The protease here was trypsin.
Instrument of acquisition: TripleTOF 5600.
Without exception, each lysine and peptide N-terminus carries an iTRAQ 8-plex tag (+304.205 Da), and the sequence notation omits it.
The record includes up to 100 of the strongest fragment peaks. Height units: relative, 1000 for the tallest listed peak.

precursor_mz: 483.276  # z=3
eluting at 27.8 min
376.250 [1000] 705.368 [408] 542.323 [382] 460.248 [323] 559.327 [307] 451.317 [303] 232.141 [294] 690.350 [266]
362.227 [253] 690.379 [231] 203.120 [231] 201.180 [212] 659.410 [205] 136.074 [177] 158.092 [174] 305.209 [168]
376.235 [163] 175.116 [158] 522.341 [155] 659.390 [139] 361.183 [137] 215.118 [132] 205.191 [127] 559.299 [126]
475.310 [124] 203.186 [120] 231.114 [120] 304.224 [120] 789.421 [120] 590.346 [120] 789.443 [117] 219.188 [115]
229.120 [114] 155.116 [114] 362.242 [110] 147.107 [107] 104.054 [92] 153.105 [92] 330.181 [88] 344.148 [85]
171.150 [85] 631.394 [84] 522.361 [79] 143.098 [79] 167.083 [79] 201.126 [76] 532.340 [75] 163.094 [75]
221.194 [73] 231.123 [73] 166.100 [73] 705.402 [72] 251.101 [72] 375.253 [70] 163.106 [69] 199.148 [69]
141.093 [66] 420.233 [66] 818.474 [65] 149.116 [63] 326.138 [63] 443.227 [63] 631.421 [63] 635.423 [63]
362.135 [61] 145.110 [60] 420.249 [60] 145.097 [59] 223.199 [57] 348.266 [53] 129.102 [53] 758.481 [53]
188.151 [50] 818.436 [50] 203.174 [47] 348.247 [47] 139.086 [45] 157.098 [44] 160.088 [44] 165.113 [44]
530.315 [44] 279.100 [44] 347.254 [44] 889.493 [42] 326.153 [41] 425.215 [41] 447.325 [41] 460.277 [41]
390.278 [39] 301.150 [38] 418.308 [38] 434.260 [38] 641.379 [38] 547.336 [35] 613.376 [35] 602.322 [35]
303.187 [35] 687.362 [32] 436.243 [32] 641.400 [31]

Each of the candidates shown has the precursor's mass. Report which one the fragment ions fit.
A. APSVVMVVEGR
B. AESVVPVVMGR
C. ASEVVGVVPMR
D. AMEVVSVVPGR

Chosen: A (APSVVMVVEGR). The counts of b and y ions that match are 10 for A, 3 for B, 2 for C and 3 for D.

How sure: firm
Peak identities: imm(M) at 104.054 | y1-NH3 at 158.092 | y1 at 175.116 | y2-NH3 at 215.118 | y2 at 232.141 | y3 at 361.183 | b1 at 376.250 | y8-NH3++ at 436.243 | y4-NH3 at 443.227 | y4 at 460.248 | a3 at 532.340 | b3-H2O at 542.323 | y5 at 559.327 | b4-H2O at 641.400 | b4 at 659.410 | y6 at 690.350 | b5 at 758.481 | y7 at 789.421